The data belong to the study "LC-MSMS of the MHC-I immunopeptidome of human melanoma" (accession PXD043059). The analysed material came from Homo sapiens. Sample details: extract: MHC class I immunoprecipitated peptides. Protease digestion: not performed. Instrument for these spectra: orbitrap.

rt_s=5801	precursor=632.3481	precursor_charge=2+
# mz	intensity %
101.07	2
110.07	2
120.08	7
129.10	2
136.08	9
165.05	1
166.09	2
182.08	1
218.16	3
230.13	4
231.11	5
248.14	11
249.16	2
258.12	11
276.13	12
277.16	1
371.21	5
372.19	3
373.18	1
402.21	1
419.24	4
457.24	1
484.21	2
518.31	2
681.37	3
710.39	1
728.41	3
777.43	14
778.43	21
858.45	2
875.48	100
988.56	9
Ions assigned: {"101.07": "a1", "120.08": "imm. F", "136.08": "imm. Y", "166.09": "y1", "248.14": "a2", "258.12": "b2-H2O", "276.13": "b2", "371.21": "b3-H2O", "372.19": "b3-NH3", "402.21": "y3-NH3", "419.24": "y3", "457.24": "int PPYV", "518.31": "y4", "681.37": "y5", "778.43": "y6", "858.45": "y7-NH3", "875.48": "y7", "988.56": "y8"}
Candidates, best first:
1. QFIPPYVPRF - confident, 99%
Modifications: none; Calculated mass: 1262.6812 Da; Mass error: +0.4 ppm; Share of listed intensity explained: 83%; Cleavages seen: 7 of 9; Protein match: Epidermal growth factor receptor kinase substrate 8 (EPS8, Q12929); Species: Homo sapiens; Precursor neutral mass: 1262.682 Da